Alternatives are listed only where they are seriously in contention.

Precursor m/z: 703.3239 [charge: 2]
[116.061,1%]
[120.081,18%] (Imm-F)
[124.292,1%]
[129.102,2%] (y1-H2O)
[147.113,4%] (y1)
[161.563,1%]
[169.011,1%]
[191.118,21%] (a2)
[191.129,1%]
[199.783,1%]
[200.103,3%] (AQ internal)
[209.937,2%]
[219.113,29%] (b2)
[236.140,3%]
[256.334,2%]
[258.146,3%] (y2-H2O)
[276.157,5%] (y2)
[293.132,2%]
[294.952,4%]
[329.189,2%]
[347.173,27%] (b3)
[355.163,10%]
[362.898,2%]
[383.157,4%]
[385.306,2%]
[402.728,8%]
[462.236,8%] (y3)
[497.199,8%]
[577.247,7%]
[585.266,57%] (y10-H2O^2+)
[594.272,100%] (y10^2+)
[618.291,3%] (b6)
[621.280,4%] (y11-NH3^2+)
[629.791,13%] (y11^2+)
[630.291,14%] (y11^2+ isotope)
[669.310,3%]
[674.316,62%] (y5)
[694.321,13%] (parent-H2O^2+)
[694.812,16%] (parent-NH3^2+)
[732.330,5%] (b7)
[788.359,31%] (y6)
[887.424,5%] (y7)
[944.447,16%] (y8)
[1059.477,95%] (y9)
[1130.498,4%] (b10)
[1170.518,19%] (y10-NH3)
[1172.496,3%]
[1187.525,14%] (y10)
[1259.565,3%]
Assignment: FAQN[Deamidated]GVNPDWEK
P(correct): 99%
PTMs: deamidation on N4 | Calculated mass: 1404.6310 Da | Precursor error: +1.6 ppm

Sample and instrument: The material is from Homo sapiens. Tandem mass spectra were obtained by HCD.